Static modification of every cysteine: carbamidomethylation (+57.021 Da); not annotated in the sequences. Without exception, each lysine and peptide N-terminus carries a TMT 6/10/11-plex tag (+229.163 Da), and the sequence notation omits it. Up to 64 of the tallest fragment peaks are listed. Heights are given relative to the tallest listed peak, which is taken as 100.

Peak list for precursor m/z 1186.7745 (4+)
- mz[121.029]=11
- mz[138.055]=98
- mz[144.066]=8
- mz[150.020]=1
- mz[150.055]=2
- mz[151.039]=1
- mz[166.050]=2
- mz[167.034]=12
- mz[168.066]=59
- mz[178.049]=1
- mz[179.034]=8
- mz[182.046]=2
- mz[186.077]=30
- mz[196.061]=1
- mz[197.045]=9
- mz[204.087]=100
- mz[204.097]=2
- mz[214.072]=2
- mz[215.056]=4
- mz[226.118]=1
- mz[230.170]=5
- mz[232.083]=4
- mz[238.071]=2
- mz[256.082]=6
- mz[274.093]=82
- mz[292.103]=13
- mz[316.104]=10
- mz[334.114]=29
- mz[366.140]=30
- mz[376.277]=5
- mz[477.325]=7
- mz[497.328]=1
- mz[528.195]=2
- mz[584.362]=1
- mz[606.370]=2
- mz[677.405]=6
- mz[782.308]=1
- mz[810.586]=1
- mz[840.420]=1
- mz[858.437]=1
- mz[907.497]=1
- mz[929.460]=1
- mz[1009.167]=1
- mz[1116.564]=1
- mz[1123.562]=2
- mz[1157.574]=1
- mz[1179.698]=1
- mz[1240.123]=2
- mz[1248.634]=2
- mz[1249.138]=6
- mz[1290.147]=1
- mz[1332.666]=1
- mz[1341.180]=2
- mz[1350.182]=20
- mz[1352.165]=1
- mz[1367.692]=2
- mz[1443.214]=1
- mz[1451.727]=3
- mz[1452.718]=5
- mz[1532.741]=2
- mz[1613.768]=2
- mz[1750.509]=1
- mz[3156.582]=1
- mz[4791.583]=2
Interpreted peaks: 376.277 -> y1, 477.325 -> y2, 606.370 -> y3, 677.405 -> y4, 907.497 -> y6, 1123.562 -> y8, 1367.692 -> y10, 497.328 -> b3, 584.362 -> b4, 858.437 -> b6, 840.420 -> b6-H2O, 138.055 -> oxonium HexNAc fragment, 144.066 -> oxonium HexNAc fragment, 168.066 -> oxonium HexNAc-2H2O, 186.077 -> oxonium HexNAc-H2O, 204.087 -> oxonium HexNAc, 274.093 -> oxonium NeuAc-H2O, 292.103 -> oxonium NeuAc, 366.140 -> oxonium HexHexNAc, 528.195 -> oxonium Hex2HexNAc, 1248.634 -> Y0^2, 1350.182 -> Y1^2, 1451.727 -> Y2^2, 1532.741 -> Y3^2, 1613.768 -> Y4^2, 230.170 -> cleaved tag, 1249.138 -> Y0^2 isotope
Assignment: GPISCN[Glycan:HexNAc5Hex4NeuAc2]ATVLMSETEAETK via the M+2 peak (90%)
Modified residues: an N-glycan of composition HexNAc5Hex4NeuAc2 on N6
Elemental formula: C185[13C]8H319N31[15N]2O98S2
Theoretical neutral mass: 4741.0643 Da
Intensity explained: 78%
Bond coverage: 10 of 18
Residues the ladder does not order: G1-I3, C5-N6, A7-V9, L10-M11, S12-E13, T14-E15

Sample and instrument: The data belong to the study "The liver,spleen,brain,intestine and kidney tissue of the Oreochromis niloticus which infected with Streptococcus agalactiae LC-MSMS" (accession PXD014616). The sample was sourced from Oreochromis niloticus niloticus. enzyme=trypsin. The peptide ions were fragmented by HCD; the mass spectrometer was Q Exactive.